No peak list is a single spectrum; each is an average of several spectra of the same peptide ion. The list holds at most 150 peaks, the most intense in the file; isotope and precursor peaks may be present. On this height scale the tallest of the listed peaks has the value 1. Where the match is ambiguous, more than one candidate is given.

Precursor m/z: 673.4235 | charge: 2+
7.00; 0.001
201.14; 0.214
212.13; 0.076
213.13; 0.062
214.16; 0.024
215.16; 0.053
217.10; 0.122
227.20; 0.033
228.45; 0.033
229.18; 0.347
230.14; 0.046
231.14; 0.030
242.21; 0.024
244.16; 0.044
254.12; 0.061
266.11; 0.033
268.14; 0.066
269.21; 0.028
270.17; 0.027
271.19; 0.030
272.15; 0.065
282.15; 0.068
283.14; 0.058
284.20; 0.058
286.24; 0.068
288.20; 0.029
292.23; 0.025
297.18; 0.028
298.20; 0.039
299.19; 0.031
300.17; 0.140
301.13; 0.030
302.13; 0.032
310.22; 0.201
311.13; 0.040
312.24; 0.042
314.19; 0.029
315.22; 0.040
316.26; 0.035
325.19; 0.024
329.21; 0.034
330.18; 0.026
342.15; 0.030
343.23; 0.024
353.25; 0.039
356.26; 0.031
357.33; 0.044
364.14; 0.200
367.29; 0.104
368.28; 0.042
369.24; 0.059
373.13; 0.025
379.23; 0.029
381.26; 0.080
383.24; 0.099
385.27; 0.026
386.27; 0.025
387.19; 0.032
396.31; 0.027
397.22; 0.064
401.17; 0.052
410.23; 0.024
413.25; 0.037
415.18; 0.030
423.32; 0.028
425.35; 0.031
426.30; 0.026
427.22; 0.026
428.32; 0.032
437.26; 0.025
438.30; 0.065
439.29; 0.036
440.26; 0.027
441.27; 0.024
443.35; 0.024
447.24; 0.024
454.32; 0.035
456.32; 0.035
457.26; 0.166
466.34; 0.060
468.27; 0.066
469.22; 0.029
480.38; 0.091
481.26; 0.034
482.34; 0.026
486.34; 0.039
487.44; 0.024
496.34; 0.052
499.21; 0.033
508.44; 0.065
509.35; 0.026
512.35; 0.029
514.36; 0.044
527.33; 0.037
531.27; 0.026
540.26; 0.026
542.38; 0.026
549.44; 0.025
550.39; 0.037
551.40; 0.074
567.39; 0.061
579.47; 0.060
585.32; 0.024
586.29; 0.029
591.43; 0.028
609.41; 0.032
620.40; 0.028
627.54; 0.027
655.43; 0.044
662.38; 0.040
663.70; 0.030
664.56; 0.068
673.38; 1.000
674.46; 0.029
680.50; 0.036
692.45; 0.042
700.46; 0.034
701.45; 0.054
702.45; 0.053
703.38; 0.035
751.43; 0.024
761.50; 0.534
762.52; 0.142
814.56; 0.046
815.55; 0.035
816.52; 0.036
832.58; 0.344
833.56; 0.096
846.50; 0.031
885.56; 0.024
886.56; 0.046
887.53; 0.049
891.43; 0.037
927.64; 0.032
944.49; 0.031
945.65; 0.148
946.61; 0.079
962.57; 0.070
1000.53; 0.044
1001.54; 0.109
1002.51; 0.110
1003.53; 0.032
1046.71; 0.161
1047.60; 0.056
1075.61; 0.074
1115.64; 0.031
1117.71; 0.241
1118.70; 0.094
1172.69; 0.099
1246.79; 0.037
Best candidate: VEATLAPLALL(+6)TK (near certain)
Modified residues: a heavy SILAC label on L11
Formula: C56[13C]6H110N14O18
Calculated monoisotopic mass: 1344.8324 Da
Explained intensity: 37%
Bond coverage: 9 of 12
Protein's organism: Escherichia coli
Stretches of unproven order: P7-L8, L11-K13
Peaks accounted for:
  201.14 a2
  229.18 b2
  272.15 a3
  282.15 b3-H2O
  300.17 b3
  367.29 y3
  373.13 a4
  381.26 y7 2+
  383.24 b4-H2O
  401.17 b4
  480.38 y4
  481.26 y4 iso1
  486.34 a5
  496.34 b5-H2O
  514.36 b5
  551.40 y5
  567.39 b6-H2O
  585.32 b6
  761.50 y7
  762.52 y7 iso1
  814.56 y8-H2O
  832.58 y8
  833.56 y8 iso1
  927.64 y9-H2O
  945.65 y9
  946.61 y9 iso1
  1046.71 y10
  1047.60 y10 iso1
  1117.71 y11
  1118.70 y11 iso1
  1246.79 y12

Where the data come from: Sample organism: Escherichia coli. Peptides were fragmented with HCD. The fragment scans are low resolution (about ±0.5 m/z).